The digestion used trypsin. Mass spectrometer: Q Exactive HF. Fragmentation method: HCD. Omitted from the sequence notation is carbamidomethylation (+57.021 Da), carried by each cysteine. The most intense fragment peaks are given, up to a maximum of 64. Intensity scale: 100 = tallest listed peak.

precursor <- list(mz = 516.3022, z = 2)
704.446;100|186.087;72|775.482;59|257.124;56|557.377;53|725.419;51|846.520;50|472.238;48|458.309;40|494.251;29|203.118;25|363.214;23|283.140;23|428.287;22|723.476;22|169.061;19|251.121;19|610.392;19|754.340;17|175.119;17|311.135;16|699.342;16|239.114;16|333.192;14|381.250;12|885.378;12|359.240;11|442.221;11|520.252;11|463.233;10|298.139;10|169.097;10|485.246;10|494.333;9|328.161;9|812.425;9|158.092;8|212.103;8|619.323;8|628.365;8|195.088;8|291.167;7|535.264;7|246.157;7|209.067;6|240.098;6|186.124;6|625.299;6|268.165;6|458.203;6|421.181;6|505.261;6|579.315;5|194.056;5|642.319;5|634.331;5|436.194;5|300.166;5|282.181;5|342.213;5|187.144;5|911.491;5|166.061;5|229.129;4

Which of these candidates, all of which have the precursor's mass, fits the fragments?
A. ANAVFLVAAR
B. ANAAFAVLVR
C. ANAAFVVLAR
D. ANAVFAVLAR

Option C: ANAAFVVLAR.

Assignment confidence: 0.99
Fragment matches:
  704.446 y6
  186.087 b2
  775.482 y7
  257.124 b3
  557.377 y5
  846.520 y8
  458.309 y4
  169.061 b2-17
  175.119 y1
  311.135 b4-17
  239.114 b3-18
  359.240 y3
  328.161 b4
  158.092 a2
  246.157 y2
  240.098 b3-17
  458.203 b5-17
  300.166 a4
  342.213 y3-17
  229.129 a3